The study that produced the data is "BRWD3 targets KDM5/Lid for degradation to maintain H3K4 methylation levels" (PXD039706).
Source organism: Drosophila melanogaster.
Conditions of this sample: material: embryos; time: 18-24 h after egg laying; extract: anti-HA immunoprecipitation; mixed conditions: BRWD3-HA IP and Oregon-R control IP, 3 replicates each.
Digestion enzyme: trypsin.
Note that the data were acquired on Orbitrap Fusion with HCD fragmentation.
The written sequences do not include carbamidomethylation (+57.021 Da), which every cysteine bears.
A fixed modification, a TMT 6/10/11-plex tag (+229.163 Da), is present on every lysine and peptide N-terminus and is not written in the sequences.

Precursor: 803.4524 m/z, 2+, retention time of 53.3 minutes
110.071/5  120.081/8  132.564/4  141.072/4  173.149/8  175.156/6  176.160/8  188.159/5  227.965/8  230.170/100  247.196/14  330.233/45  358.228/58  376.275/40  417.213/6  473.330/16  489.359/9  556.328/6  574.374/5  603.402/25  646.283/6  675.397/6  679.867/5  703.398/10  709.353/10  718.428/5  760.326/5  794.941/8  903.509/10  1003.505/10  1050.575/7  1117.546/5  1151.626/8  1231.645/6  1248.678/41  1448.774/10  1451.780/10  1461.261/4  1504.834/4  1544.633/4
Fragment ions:
376.275,y1
489.359,y2
603.402,y3
718.428,y4
903.509,y6
1050.575,y7
1151.626,y8
1248.678,y9
358.228,b1
556.328,b3
703.398,b4
1003.505,b7
1117.546,b8
1231.645,y9-NH3
330.233,a1
675.397,a4
794.941,parent-NH3++
417.213,int PTFA
646.283,int PTFAND
120.081,imm F
230.170,whole tag
Candidate sequences:
  QPTFANDNIK, firm, 99%
Modified residues: only the fixed ones
Molecular formula: C66[13C]8H118N16[15N]2O21
Precursor mass error: -1.6 ppm
Source protein: Ran GTPase-activating protein (RanGAP, Q9VIW3)
Protein positions: 575-584
Organism: Drosophila melanogaster
Order not shown by the fragments: A5-N6